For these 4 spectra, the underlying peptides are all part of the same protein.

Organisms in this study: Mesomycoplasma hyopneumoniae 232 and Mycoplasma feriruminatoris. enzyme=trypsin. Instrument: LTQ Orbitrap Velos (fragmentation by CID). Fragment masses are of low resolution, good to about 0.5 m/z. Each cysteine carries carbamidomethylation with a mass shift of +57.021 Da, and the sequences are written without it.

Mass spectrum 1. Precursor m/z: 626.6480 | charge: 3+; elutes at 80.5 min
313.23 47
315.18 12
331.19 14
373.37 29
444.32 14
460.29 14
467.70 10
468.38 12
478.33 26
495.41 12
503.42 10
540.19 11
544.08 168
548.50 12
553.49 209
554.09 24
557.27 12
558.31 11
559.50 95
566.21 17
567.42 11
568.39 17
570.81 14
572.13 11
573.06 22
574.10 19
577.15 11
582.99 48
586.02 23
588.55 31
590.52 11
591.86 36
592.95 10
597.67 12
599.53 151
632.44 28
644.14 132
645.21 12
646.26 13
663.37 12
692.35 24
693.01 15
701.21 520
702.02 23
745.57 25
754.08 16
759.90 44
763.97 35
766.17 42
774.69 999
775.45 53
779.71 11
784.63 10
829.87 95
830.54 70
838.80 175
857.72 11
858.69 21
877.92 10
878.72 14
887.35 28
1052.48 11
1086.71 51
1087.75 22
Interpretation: DSQFNAEPMLIEDLKK
Probability correct: 0.99
Peak annotations:
| m/z | ion |
|---|---|
| 774.69 | y13^2+ |
| 701.21 | y12^2+ |
| 553.49 | y14-H2O^3+ |
| 838.80 | y14^2+ |
| 544.08 | y9^2+ |
| 599.53 | y10-H2O^2+ |
| 644.14 | y11^2+ |
| 559.50 | y14^3+ |
| 829.87 | y14-H2O^2+ or y14-NH3^2+ |
| 1086.71 | y9 |
| 313.23 | b3-H2O |
| 588.55 | y15^3+ |
| 373.37 | y6^2+ |
| 632.44 | y5 |
| 478.33 | b4 |
| 745.57 | y6 |
| 1087.75 | y9 iso1 |
| 858.69 | y7 |

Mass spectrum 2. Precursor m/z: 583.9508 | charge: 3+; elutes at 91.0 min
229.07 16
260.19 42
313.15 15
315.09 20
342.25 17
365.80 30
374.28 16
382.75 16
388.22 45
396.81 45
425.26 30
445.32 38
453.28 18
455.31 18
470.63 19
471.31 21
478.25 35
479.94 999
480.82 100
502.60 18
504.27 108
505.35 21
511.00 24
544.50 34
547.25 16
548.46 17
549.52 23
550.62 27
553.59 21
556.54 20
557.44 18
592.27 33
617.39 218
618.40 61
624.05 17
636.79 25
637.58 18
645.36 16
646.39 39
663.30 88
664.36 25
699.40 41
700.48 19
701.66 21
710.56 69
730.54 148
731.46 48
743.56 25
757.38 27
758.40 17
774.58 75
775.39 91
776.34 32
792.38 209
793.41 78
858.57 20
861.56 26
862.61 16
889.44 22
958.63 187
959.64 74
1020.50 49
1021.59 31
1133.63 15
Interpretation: DSQFNAEPMLIEDLK
Probability correct: 0.99
Peak annotations:
| m/z | ion |
|---|---|
| 479.94 | y8^2+ |
| 617.39 | y5 |
| 792.38 | b7 |
| 958.63 | y8 |
| 730.54 | y6 |
| 504.27 | y4 |
| 775.39 | b7-NH3 |
| 663.30 | b6 |
| 774.58 | y13^2+ |
| 959.64 | y8 iso1 |
| 710.56 | y12^2+ |
| 618.40 | y5 iso1 |
| 1020.50 | b9 |
| 731.46 | y6 iso1 |
| 396.81 | b7^2+ |
| 260.19 | y2 |
| 646.39 | b6-NH3 |
| 445.32 | b8^2+ |
| 478.25 | b4 |
| 544.50 | y9^2+ |
| 592.27 | b5 |
| 776.34 | b7-NH3 iso1 |
| 1021.59 | b9 iso1 |
| 365.80 | y6^2+ |
| 861.56 | y7 |
| 664.36 | b6 iso1 |
| 636.79 | y11^2+ |
| 889.44 | b8 |
| 505.35 | y4 iso1 |
| 862.61 | y7 iso1 |

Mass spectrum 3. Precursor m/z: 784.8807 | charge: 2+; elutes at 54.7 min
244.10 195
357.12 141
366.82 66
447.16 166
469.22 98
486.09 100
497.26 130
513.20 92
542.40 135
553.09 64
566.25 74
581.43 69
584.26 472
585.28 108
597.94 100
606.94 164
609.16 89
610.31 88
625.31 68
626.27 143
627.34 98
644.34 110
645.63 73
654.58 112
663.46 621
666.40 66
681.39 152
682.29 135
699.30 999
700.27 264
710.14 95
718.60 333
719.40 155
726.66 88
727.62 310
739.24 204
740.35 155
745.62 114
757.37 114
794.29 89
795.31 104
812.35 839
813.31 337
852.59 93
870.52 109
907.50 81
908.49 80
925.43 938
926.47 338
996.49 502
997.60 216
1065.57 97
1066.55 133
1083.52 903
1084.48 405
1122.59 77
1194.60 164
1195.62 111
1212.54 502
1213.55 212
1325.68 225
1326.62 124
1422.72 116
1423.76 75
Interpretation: DQLESALIDHNGEK
Probability correct: 0.99
Peak annotations:
| m/z | ion |
|---|---|
| 699.30 | y6 |
| 925.43 | y8 |
| 1083.52 | y10 |
| 812.35 | y7 |
| 663.46 | y12^2+ |
| 996.49 | y9 |
| 1212.54 | y11 |
| 584.26 | y5 |
| 1084.48 | y10 iso1 |
| 926.47 | y8 iso1 |
| 813.31 | y7 iso1 |
| 727.62 | y13^2+ |
| 700.27 | y6 iso1 |
| 1325.68 | y12 |
| 997.60 | y9 iso1 |
| 1213.55 | y11 iso1 |
| 739.24 | b7-H2O |
| 244.10 | b2 |
| 447.16 | y4 |
| 606.94 | y11^2+ |
| 1194.60 | y11-H2O |
| 626.27 | b6-H2O |
| 357.12 | b3 |
| 542.40 | y10^2+ |
| 1066.55 | y10-NH3 |
| 1326.62 | y12 iso1 |
| 1422.72 | b13 |
| 757.37 | b7 |
| 1195.62 | y11-H2O iso1 |
| 644.34 | b6 |
| 870.52 | b8 |
| 585.28 | y5 iso1 |
| 795.31 | y7-NH3 |
| 486.09 | b4 |
| 597.94 | y11-H2O^2+ |
| 469.22 | b4-NH3 |
| 1065.57 | y10-H2O |
| 907.50 | y8-H2O |
| 1122.59 | b10 |
| 1423.76 | b13 iso1 |
| 566.25 | y5-H2O |

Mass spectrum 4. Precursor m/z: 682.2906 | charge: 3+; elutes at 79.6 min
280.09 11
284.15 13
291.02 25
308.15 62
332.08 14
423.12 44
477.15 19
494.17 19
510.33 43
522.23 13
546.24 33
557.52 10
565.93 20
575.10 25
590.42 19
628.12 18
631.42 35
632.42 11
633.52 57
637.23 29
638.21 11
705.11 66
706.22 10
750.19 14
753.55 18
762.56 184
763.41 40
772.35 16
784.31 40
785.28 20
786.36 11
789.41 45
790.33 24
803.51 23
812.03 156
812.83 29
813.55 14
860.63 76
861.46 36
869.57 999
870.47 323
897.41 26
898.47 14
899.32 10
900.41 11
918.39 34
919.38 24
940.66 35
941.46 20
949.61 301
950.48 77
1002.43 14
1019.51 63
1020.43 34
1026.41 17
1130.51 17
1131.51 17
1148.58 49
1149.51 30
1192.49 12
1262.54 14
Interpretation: FCDVDFIETENEFDHK
Probability correct: 0.99
Peak annotations:
| m/z | ion |
|---|---|
| 869.57 | y14^2+ |
| 949.61 | y15^2+ |
| 762.56 | y12^2+ |
| 812.03 | y13^2+ |
| 705.11 | y11^2+ |
| 1019.51 | y8 |
| 308.15 | b2 |
| 1148.58 | y9 |
| 789.41 | y6 |
| 423.12 | b3 |
| 510.33 | y8^2+ |
| 784.31 | b6 |
| 631.42 | y10^2+ |
| 918.39 | y7 |
| 1020.43 | y8 iso1 |
| 546.24 | y4 |
| 1149.51 | y9 iso1 |
| 637.23 | b5 |
| 897.41 | b7 |
| 919.38 | y7 iso1 |
| 790.33 | y6 iso1 |
| 785.28 | b6 iso1 |
| 1026.41 | b8 |
| 898.47 | b7 iso1 |
| 638.21 | b5 iso1 |

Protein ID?
Thioredoxin reductase (trxB, Q601C1, Mesomycoplasma hyopneumoniae).

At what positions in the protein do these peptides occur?
FCDVDFIETENEFDHK (78-93), DSQFNAEPMLIEDLK (177-191), DSQFNAEPMLIEDLKK (177-192), DQLESALIDHNGEK (211-224).

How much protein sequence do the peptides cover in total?
The peptides cover 46 of the 305 residues, i.e. 15%.